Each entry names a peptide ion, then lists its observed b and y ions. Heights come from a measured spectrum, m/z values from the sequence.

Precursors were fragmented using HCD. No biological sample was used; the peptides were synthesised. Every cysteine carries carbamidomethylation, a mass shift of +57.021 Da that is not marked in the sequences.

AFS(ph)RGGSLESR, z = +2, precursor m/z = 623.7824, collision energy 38
175.119 29 y1
219.113 4 b2
262.151 100 y2
391.194 5 y3
431.230 9 y8^2
504.278 5 y4
591.310 5 y5
648.331 10 y6
705.353 48 y7

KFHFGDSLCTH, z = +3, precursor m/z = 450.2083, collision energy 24
156.077 71 y1
257.124 26 y2
265.623 17 y4^2
309.163 19 b5^2
366.677 44 b6^2
410.193 27 b7^2
413.230 50 b3
417.155 100 y3
466.735 20 b8^2
468.698 30 y8^2
530.239 41 y4
537.227 8 y9^2
610.761 37 y10^2
617.271 50 y5
732.298 28 y6
789.320 42 y7
819.378 11 b7

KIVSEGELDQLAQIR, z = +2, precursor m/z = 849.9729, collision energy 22
175.119 32 y1
242.186 20 b2
288.203 16 y2
341.255 32 b3
416.262 34 y3
428.287 15 b4
487.299 38 y4
557.329 49 b5
600.383 19 y5
614.351 14 b6
679.849 4 y12^2
728.441 70 y6
729.383 24 y13^2
743.393 32 b7
785.925 24 y14^2
843.468 51 y7
856.477 31 b8
956.552 45 y8
971.504 69 b9
1085.595 18 y9
1099.563 12 b10
1142.616 100 y10
1212.647 21 b11
1271.659 30 y11
1283.684 21 b12
1358.691 98 y12
1411.743 14 b13
1457.759 71 y13
1524.827 20 b14
1570.844 16 y14

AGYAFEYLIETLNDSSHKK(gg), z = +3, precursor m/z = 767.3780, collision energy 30
129.066 6 b2
261.156 12 y1
292.129 81 b3
363.166 26 b4
389.251 15 y2
510.235 5 b5
521.767 3 y8^2
526.310 9 y3
572.291 10 y9^2
613.342 5 y4
636.813 20 y10^2
639.277 5 b6
693.355 38 y11^2
700.374 15 y5
749.897 36 y12^2
802.341 3 b7
815.401 12 y6
831.428 60 y13^2
895.950 59 y14^2
915.425 2 b8
929.444 35 y7
969.484 100 y15^2
1005.002 55 y16^2
1042.528 18 y8
1086.534 7 y17^2
1115.045 6 y18^2
1143.575 27 y9
1272.618 32 y10
1385.702 16 y11
1498.786 4 y12
1661.849 1 y13

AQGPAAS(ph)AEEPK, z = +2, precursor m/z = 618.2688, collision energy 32
147.113 14 y1
200.103 100 b2
244.166 88 y2
257.124 26 b3
373.208 13 y3
425.214 4 b5
490.210 50 y9^2
502.251 10 y4
518.721 36 y10^2
573.288 21 y5
740.286 26 y6
811.323 13 y7
979.413 23 y9
1036.435 62 y10

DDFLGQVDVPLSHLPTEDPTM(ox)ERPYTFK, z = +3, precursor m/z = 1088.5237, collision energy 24
231.061 6 b2
378.130 54 b3
491.214 20 b4
548.235 11 b5
643.316 51 y10^2
655.345 3 y5
676.294 20 b6
700.829 6 y11^2
775.362 20 b7
864.401 31 y14^2
890.389 11 b8
920.943 6 y15^2
989.457 17 b9
989.973 6 b18^2
1032.988 6 y17^2
1089.530 100 y18^2
1138.057 86 y19^2
1187.591 29 y20^2
1188.572 17 y9
1245.104 60 y21^2
1285.625 14 y10
1286.626 11 b12
1294.639 40 y22^2
1358.668 9 y23^2
1387.179 46 y24^2
1443.721 6 y25^2
1536.769 6 b14
1727.795 6 y14
1978.939 6 b18

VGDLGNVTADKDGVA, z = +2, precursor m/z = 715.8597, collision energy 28
157.097 9 b2
189.123 8 y2
246.145 1 y3
272.124 65 b3
361.172 2 y4
385.208 14 b4
442.230 13 b5
489.267 12 y5
535.777 2 b11^2
556.273 19 b6
580.301 4 y12^2
593.291 7 b12^2
604.294 20 y6
621.802 20 b13^2
655.341 27 b7
666.326 2 y14^2
671.336 21 b14^2
675.331 27 y7
756.389 7 b8
776.378 100 y8
827.426 4 b9
875.447 25 y9
942.453 5 b10
989.490 20 y10
1046.511 50 y11
1070.548 3 b11
1159.595 6 y12
1185.575 4 b12
1242.596 16 b13
1331.644 3 y14